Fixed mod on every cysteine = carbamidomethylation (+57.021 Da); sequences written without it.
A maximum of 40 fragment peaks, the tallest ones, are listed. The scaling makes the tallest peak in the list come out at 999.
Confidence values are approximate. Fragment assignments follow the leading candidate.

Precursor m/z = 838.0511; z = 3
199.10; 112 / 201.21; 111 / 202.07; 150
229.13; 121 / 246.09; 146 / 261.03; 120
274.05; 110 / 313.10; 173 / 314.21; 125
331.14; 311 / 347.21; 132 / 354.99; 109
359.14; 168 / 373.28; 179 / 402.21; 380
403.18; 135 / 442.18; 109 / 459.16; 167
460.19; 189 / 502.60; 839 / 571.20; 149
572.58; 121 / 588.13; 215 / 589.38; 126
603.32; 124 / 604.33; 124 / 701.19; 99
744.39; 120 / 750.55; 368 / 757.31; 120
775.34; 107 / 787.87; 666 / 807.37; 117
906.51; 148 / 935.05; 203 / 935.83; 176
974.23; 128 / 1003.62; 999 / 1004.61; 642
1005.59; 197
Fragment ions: 1003.62 = y9; 502.60 = y9^2; 1004.61 = y9 isotope; 402.21 = b4; 750.55 = y6; 331.14 = b3; 588.13 = b6; 373.28 = y3; 313.10 = b3-18; 459.16 = b5; 571.20 = b6-17; 906.51 = y8; 403.18 = b4 isotope; 603.32 = y5 or y11^2; 757.31 = b7-17; 199.10 = b2-18; 442.18 = b5-17
Leading candidate: [Acetyl]-SSNAGEWCLMESDPGVFTELIK
Confidence: 0.90
Theoretical neutral mass: 2511.1298 Da
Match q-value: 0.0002
Measured neutral mass: 2511.131 Da

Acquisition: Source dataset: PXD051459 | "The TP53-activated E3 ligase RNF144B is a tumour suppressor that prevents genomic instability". Sample origin: Mus musculus. Recorded for this sample: material: oncogene-expressing (E1A, HRas G12V) mouse embryonic fibroblasts; genotype: Rnf144b knockdown (shRNA); medium: DMEM with 10% FBS. Enzymatic digestion was performed using trypsin. The peptide ions were fragmented by HCD; the mass spectrometer was Orbitrap Eclipse. Low-resolution MS/MS; allow 0.5 m/z on fragment masses.